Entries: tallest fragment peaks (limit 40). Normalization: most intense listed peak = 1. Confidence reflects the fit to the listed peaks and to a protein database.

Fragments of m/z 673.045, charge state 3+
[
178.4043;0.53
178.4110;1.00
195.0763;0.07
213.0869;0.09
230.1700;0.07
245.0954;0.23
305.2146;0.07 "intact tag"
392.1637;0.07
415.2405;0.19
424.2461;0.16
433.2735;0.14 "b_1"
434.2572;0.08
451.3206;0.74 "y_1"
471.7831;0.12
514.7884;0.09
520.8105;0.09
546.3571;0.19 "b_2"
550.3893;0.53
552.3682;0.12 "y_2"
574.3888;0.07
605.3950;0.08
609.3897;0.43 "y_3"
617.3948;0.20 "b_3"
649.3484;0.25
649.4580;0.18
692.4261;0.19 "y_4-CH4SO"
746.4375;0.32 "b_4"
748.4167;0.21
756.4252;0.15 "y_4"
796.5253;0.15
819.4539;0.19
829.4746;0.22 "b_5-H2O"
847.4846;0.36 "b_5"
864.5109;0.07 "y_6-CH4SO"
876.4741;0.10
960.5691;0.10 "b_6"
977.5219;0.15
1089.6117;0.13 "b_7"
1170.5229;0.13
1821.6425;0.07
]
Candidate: [+304.2071]-QLAETLETAM[+15.9949]GTK[+304.2071]
Chance of being right: 0.99
Next best: none
Modifications: a TMTpro tag on the N-terminus, oxidation on M10 and a TMTpro tag on K13; Theoretical neutral mass: 2016.1058 Da; Intensity explained: 41%; Taxon: Homo sapiens; Measured neutral mass: 2016.113 Da; Residues whose order the peaks leave open: T8-A9

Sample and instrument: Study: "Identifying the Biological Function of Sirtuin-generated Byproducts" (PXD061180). Taxonomy: Homo sapiens. Sample conditions: strain: HCT116; material: cell lysate; extract: soluble fraction after 48-58 °C heat gradient; multiplexed treatments: water control, O-acetyl-ADP-ribose, ADP-ribose, nicotinamide, NAD, AMP (1 mM each). Proteolytic enzyme: trypsin. The peptide ions were fragmented by HCD; the mass spectrometer was Orbitrap Fusion Lumos.